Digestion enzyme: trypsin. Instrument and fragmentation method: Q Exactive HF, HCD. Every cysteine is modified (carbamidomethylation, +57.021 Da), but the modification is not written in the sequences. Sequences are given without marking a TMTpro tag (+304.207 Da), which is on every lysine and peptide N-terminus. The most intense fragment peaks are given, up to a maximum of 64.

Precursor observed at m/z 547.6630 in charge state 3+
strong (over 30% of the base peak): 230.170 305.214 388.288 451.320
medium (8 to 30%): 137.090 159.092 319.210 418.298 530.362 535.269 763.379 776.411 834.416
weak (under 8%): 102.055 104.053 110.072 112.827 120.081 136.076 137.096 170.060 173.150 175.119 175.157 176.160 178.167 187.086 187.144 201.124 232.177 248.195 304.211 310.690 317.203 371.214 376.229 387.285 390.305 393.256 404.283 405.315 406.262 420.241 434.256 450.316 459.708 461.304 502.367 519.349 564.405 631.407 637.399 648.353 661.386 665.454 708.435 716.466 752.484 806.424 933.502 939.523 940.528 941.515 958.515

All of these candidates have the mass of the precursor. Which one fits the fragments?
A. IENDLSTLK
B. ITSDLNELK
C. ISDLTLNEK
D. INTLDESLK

IENDLSTLK, option A.

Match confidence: confident
Assignments: {"immonium E": 102.055, "tag ion": 305.214, "a1": 390.305, "b1": 418.298, "y1": 451.320, "a2": 519.349, "y2": 564.405, "b3": 661.386, "y3": 665.454, "y4": 752.484, "b4": 776.411, "b6-H2O": 958.515}
Further peaks fit a co-eluting peptide: DDIDAVAWK [z=3] - b2 535.269, y2 637.399, b3 648.353, y3 708.435, b4 763.379, b5 834.416